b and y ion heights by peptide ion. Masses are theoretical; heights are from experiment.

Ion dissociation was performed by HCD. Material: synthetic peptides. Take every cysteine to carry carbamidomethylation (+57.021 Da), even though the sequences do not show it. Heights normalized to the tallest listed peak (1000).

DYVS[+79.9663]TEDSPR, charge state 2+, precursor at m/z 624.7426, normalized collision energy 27
175.119 110 = y(1), 272.172 160 = y(2), 279.098 1000 = b(2), 359.204 220 = y(3), 378.166 160 = b(3),
474.231 190 = y(4), 485.698 210 = y(8)^2, 603.273 280 = y(5), 704.321 230 = y(6), 871.319 740 = y(7),
970.388 170 = y(8)

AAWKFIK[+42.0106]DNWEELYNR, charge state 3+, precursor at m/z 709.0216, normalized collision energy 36
143.081 120 = b(2), 175.119 260 = y(1), 289.162 220 = y(2), 329.161 100 = b(3), 452.225 460 = y(3),
457.256 80 = b(4), 565.309 570 = y(4), 604.324 240 = b(5), 694.352 1000 = y(5), 717.408 200 = b(6),
823.394 940 = y(6), 887.514 90 = b(7), 1002.541 80 = b(8), 1009.474 280 = y(7), 1116.584 80 = b(9),
1123.517 60 = y(8), 1238.544 80 = y(9), 1408.649 20 = y(10)

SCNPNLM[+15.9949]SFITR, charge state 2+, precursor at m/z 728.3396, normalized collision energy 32
175.119 161 = y(1), 248.070 893 = b(2), 276.167 226 = y(2), 362.113 161 = b(3), 389.251 161 = y(3),
442.239 21 = y(7)^2, 459.166 65 = b(4), 499.260 21 = y(8)^2, 536.319 151 = y(4), 547.787 709 = y(9)^2,
573.209 21 = b(5), 604.808 65 = y(10)^2, 623.351 376 = y(5), 686.293 32 = b(6), 770.387 387 = y(6),
833.328 32 = b(7), 883.471 333 = y(7), 997.514 237 = y(8), 1094.566 1000 = y(9), 1208.609 312 = y(10)

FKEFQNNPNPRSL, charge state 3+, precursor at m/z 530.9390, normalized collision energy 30
236.648 50 = y(4)^2, 276.171 90 = b(2), 276.644 40 = b(4)^2, 342.195 720 = y(6)^2, 397.695 30 = b(6)^2,
405.213 70 = b(3), 454.717 70 = b(7)^2, 472.288 910 = y(4), 503.243 30 = b(8)^2, 552.282 70 = b(4),
586.331 210 = y(5), 680.340 80 = b(5), 683.383 1000 = y(6), 722.371 30 = y(12)^2, 794.383 100 = b(6),
797.426 40 = y(7), 908.426 200 = b(7), 911.469 30 = y(8)